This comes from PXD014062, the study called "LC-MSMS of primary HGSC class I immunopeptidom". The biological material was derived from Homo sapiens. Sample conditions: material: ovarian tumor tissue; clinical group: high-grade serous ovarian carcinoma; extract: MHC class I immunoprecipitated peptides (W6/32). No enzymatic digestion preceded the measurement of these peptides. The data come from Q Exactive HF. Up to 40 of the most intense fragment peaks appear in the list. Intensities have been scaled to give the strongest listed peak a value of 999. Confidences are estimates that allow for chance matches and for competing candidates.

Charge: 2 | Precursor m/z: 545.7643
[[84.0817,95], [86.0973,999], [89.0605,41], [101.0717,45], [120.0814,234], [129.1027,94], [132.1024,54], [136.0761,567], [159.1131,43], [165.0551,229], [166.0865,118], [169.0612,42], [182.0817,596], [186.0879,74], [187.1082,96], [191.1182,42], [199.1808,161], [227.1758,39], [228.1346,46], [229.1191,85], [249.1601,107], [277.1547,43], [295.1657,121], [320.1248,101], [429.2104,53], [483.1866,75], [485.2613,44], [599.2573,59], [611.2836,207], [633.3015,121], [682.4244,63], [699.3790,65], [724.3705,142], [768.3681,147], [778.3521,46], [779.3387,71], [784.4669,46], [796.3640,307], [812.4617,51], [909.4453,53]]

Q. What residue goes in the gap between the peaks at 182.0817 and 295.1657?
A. That is a gap of 113.0840, so it matches leucine or isoleucine (L/I) (residue mass 113.0841).

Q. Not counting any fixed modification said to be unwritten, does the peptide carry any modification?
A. Nope.

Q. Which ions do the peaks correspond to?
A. 84.0817 -> K-NH3 immonium | 86.0973 -> L/I immonium | 101.0717 -> Q immonium | 120.0814 -> F immonium | 136.0761 -> Y immonium | 169.0612 -> b2-NH3 | 182.0817 -> y1 | 186.0879 -> b2 | 277.1547 -> y2-H2O | 295.1657 -> y2 | 320.1248 -> internal DGF | 429.2104 -> b4 | 483.1866 -> internal DGFY | 633.3015 -> b6 | 768.3681 -> a7 | 778.3521 -> b7-H2O | 779.3387 -> b7-NH3 | 796.3640 -> b7 | 909.4453 -> b8

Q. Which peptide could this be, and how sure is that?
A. GQKDGFYLY
Confidence: 0.99

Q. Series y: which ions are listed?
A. y1 and y2.

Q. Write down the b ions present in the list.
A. b2, b4, b6, b7 and b8.